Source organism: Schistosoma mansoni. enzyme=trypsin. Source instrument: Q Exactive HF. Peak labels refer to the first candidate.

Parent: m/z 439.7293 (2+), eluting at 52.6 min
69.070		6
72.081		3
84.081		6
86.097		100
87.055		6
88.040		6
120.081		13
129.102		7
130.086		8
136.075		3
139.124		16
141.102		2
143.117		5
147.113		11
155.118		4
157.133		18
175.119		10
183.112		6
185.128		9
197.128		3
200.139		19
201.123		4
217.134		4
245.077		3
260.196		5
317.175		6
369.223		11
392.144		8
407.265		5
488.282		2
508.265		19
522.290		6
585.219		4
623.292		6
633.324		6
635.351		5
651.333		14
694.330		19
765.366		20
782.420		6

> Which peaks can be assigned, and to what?
175.119,y1 +R
508.265,y3 +WF
623.292,y4 +D
694.330,y5 +A
765.366,y6 +A
185.128,b2 +IA
157.133,a2
86.097,imm(L/I)
88.040,imm(D)
120.081,imm(F)

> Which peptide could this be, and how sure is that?
IAADWFR
Assignment confidence: 99%
Alternatives: none found

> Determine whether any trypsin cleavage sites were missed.
No missed sites.

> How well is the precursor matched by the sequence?
The expected m/z is 439.7296, making the error -0.7 ppm.